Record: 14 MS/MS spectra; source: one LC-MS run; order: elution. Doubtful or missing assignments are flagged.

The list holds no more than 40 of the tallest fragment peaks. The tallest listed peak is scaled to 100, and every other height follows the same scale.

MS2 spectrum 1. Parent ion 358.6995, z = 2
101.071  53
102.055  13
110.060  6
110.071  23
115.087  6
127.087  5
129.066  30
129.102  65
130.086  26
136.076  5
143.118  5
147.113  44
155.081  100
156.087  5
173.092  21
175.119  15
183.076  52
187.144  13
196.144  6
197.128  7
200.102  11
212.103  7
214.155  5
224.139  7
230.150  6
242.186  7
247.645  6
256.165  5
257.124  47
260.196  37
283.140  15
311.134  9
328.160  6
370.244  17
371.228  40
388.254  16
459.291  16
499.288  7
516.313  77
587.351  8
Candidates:
  EAGAQLK 99%
Calculated monoisotopic mass: 715.3865 Da | Error: -2.8 ppm
Matched peaks: 101.071 Imm-Q, 102.055 a1, 129.066 internal AG, 129.102 y1-H2O, 130.086 y1-NH3, 147.113 y1, 173.092 a2, 183.076 b2-H2O, 200.102 internal AQ, 230.150 y4 2+, 242.186 y2-H2O, 257.124 internal GAQ, 260.196 y2, 311.134 b4-H2O, 328.160 internal AGAQ, 370.244 y3-H2O, 371.228 y3-NH3, 388.254 y3, 459.291 y4, 499.288 y5-NH3, 516.313 y5, 587.351 y6

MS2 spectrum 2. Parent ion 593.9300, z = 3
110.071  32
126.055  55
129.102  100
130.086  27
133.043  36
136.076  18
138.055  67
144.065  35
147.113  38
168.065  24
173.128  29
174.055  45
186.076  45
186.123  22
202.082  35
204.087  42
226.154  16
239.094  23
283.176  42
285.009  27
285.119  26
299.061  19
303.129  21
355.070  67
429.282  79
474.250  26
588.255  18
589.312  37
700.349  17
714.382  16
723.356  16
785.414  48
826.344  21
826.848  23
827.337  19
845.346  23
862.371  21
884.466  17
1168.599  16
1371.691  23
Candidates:
  KPEC(+57.02)QSDW(+31.99)QC(+57.02)PGKK 40%
Matched peaks: 129.102 y1-H2O, 130.086 y1-NH3, 133.043 Imm-C(cam), 147.113 y1, 226.154 b2, 283.176 internal PGK, 429.282 y4, 588.255 parent-NH3 3+, 589.312 y5, 700.349 y6-NH3, 826.344 y13 2+, 826.848 y13 2+ isotope, 827.337 b7-H2O, 845.346 b7

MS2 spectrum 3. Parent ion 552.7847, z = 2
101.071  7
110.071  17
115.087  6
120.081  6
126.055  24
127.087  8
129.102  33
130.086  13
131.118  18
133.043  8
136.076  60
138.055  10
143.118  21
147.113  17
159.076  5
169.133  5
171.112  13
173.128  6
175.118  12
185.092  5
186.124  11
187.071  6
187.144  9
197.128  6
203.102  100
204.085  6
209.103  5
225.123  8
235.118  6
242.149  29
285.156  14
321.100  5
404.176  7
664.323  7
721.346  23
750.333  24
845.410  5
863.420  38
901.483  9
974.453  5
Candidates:
  LQLSN(+203.08)GNR 20%
  LQLSNGN(+203.08)R 15%
  LQLS(+203.08)NGNR 5%
The fragments leave the site open.
Matched peaks (first sequence): 101.071 Imm-Q, 175.118 y1, 225.123 b2-NH3, 242.149 b2, 750.333 y5, 845.410 y6-H2O, 863.420 y6, 974.453 y7-NH3

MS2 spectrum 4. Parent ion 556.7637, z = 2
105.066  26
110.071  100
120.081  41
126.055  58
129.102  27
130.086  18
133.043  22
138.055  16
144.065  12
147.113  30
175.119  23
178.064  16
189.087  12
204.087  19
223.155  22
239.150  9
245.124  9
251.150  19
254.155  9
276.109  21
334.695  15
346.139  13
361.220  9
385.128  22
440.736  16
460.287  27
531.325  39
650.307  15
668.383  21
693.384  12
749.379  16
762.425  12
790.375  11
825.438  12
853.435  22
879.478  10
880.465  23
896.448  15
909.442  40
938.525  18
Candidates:
  DTFVN(+203.08)ASR 70%
Matched peaks: 120.081 Imm-F, 175.119 y1, 189.087 a2, 245.124 y2-NH3, 346.139 b3-H2O, 650.307 y4, 749.379 y5, 896.448 y6

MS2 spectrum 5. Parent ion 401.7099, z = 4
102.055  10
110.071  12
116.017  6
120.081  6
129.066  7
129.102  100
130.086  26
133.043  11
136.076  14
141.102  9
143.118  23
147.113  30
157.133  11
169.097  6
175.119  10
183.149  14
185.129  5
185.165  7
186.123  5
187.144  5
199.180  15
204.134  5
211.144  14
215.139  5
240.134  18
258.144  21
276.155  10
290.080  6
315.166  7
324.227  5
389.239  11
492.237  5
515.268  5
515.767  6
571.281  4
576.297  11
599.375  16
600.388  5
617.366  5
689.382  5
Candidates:
  (+57.02)-LKEC(+57.02)C(+57.02)EKPLLEK 20%
  LKEC(+57.02)C(+57.02)EK(+57.02)PLLEK 5%
  LK(+57.02)EC(+57.02)C(+57.02)EKPLLEK 5%
The fragments leave the site open.
Matched peaks (first sequence): 102.055 Imm-E, 129.102 y1-H2O, 130.086 y1-NH3, 133.043 Imm-C(cam), 141.102 b2-H2O 2+, 143.118 a1, 147.113 y1, 258.144 y2-H2O, 276.155 y2, 324.227 internal PLL, 389.239 y3, 599.375 y5

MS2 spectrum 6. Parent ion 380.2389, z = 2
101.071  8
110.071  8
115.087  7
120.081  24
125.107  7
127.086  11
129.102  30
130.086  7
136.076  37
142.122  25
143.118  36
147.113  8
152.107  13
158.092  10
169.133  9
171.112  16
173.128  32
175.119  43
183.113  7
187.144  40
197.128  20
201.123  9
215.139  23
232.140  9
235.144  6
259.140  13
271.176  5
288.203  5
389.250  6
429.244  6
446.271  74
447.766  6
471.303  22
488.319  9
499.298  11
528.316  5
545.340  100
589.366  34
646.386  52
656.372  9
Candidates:
  LTVGLTR 90%
Calculated monoisotopic mass: 758.4650 Da | Error: -2.4 ppm
Matched peaks: 143.118 internal GL-CO, 158.092 y1-NH3, 171.112 internal GL, 173.128 internal TV-CO, 175.119 y1, 183.113 internal TV-H2O, 187.144 a2, 197.128 b2-H2O, 201.123 internal TV, 215.139 b2, 259.140 y2-NH3, 389.250 y3, 429.244 y4-NH3, 446.271 y4, 528.316 y5-NH3, 545.340 y5, 646.386 y6

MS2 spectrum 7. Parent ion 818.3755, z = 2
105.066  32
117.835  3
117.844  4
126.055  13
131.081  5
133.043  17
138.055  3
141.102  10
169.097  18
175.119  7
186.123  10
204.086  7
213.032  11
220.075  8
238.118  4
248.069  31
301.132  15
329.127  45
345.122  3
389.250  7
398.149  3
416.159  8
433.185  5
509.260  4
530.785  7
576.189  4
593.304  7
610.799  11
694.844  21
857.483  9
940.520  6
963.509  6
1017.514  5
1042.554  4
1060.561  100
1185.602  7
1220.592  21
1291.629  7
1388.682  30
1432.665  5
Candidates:
  SC(+57.02)PAC(+57.02)PGSN(+203.08)ITIR 75%
  SC(+57.02)PAC(+57.02)PGS(+203.08)NITIR 15%
The fragments leave the site open.
Matched peaks (first sequence): 133.043 Imm-C(cam), 141.102 internal PA-CO, 169.097 internal PA, 175.119 y1, 220.075 a2, 248.069 b2, 329.127 internal C(+57.02)PA, 345.122 b3, 389.250 y3, 398.149 b4-H2O, 416.159 b4, 530.785 y8 2+, 576.189 b5, 610.799 y9 2+, 694.844 y11 2+, 963.509 y7, 1042.554 y8-H2O, 1060.561 y8, 1220.592 y9, 1291.629 y10, 1388.682 y11

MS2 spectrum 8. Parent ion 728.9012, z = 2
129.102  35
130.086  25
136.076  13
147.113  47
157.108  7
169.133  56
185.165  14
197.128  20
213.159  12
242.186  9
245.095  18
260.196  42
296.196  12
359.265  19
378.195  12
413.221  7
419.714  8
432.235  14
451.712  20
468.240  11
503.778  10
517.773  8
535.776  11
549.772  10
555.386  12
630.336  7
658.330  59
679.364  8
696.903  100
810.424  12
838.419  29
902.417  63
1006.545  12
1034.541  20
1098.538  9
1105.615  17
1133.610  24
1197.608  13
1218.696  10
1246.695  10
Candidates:
  RQFPEPM(+15.99)PVVLK 98%
Calculated monoisotopic mass: 1455.7908 Da | Error: -2.0 ppm | Termini: one end was not made by the enzyme
Matched peaks: 129.102 y1-H2O, 130.086 y1-NH3, 147.113 y1, 169.133 internal PV-CO, 185.165 internal VL-CO, 197.128 internal PV, 213.159 internal VL, 242.186 y2-H2O, 245.095 internal PM(+15.99), 260.196 y2, 296.196 internal PVV, 359.265 y3, 378.195 b6 2+, 432.235 b3, 451.712 b7 2+, 549.772 b9 2+, 555.386 y5, 630.336 a5, 658.330 b5, 696.903 parent-CH4SO 2+, 838.419 b7-CH4SO, 902.417 b7, 1034.541 b9-CH4SO, 1098.538 b9, 1133.610 b10-CH4SO, 1197.608 b10, 1246.695 b11-CH4SO

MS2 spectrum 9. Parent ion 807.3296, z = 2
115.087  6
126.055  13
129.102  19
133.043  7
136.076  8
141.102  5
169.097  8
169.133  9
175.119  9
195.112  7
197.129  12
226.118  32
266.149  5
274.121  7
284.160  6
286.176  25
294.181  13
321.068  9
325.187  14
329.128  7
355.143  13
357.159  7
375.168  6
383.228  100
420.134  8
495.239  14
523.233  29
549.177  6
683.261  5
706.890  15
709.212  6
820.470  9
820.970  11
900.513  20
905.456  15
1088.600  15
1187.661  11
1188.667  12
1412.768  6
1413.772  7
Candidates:
  C(+57.02)C(+57.02)VEC(+57.02)PPC(+57.02)PAPPVA 90%
Calculated monoisotopic mass: 1612.6506 Da | Error: -3.7 ppm | Termini: one end was not made by the enzyme
Matched peaks: 133.043 a1, 266.149 internal PAP, 286.176 y3, 294.181 internal PPV, 321.068 b2, 329.128 internal C(+57.02)PA, 355.143 internal C(+57.02)PP, 383.228 y4, 420.134 b3, 523.233 internal PPC(+57.02)PA, 549.177 b4, 709.212 b5, 905.456 y9

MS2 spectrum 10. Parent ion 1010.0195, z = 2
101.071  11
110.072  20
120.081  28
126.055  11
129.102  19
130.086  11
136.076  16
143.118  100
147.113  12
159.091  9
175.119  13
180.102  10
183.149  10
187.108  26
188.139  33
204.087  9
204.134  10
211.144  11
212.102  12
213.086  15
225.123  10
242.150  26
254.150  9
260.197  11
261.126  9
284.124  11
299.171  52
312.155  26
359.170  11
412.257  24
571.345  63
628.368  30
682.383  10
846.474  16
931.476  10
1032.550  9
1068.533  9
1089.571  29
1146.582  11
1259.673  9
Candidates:
  (+57.02)-IQLM(+15.99)NSGIGWFQPDVLK 70%
Matched peaks: 101.071 Imm-Q, 120.081 Imm-F, 129.102 y1-H2O, 130.086 y1-NH3, 143.118 a1, 147.113 y1, 159.091 Imm-W, 213.086 internal PD, 242.150 internal QL, 260.197 y2, 261.126 internal LM(+15.99), 299.171 b2, 312.155 internal PDV, 412.257 b3, 571.345 y5, 682.383 y6-NH3, 846.474 y7, 1032.550 y8, 1089.571 y9, 1259.673 y11

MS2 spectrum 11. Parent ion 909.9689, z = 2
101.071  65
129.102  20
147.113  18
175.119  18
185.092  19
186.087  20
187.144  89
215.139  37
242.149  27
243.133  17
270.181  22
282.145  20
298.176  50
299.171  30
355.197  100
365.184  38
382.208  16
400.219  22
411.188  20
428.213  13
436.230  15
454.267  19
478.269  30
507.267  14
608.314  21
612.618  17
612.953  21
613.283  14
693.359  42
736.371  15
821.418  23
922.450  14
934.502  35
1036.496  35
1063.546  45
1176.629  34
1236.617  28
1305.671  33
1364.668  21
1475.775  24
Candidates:
  (+43.01)-AALGVQSINWQTAFNR 80%
Matched peaks: 101.071 Imm-Q, 175.119 y1, 186.087 b2, 299.171 b3, 436.230 y3, 507.267 y4, 608.314 y5, 736.371 y6, 922.450 y7, 1036.496 y8, 1236.617 y10, 1364.668 y11

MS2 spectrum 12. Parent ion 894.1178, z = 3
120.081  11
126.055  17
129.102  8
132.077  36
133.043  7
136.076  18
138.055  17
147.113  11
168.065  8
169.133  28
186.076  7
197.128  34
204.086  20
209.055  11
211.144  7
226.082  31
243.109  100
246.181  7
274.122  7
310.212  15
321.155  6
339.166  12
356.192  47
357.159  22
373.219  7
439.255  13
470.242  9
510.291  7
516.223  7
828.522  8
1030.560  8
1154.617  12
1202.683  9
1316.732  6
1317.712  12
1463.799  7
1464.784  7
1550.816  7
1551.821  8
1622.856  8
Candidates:
  LLDIAC(+57.02)WIHHKYNSDKSSTYVK as its M+2 isotope 60%
Matched peaks: 129.102 y1-H2O, 133.043 Imm-C(cam), 136.076 Imm-Y, 147.113 y1, 246.181 y2, 510.291 y4, 1550.816 b12, 1551.821 b12 isotope

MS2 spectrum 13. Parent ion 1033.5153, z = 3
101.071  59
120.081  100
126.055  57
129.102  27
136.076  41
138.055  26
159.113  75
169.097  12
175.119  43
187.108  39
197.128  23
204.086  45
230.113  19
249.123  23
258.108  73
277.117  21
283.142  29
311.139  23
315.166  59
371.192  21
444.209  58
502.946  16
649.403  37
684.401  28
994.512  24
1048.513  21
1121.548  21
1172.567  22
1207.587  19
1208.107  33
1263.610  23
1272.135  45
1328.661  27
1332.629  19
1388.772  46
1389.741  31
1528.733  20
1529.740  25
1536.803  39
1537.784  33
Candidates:
  SVQEIQATFFYFTPN(+203.08)KTEDTIFLR 40%
Matched peaks: 101.071 Imm-Q, 120.081 Imm-F, 136.076 Imm-Y, 159.113 a2, 169.097 b2-H2O, 175.119 y1, 187.108 b2, 230.113 internal QE-CO, 249.123 internal TF, 258.108 internal QE, 283.142 internal FY-CO, 311.139 internal FY, 315.166 b3, 371.192 internal QEI, 444.209 b4, 649.403 y5, 994.512 y8, 1121.548 y16 2+, 1207.587 y18 2+, 1332.629 b21 2+, 1536.803 y11

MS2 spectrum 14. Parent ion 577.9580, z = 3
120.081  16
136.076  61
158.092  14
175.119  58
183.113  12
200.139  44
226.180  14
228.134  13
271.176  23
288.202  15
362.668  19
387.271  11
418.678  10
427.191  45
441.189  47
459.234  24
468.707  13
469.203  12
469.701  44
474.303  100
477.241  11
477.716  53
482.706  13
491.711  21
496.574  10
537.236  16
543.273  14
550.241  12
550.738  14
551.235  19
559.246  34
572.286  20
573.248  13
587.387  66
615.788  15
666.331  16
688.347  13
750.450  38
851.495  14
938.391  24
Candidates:
  NLEPLFETYLSVLR plus a calcium ion in place of two protons (+37.947 Da), site not determined 90%
Matched peaks: 120.081 Imm-F, 136.076 Imm-Y, 158.092 y1-NH3, 175.119 y1, 200.139 a2, 228.134 b2, 271.176 y2-NH3, 288.202 y2, 387.271 y3, 459.234 y11 3+, 474.303 y4, 572.286 parent-NH3 3+, 587.387 y5, 688.347 y11 2+, 750.450 y6, 851.495 y7

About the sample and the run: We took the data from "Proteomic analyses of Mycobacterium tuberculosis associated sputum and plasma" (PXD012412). Species listed for the study: Mycobacterium tuberculosis and Homo sapiens. Protease for the digest: trypsin. How were the spectra acquired? On Q Exactive, using HCD.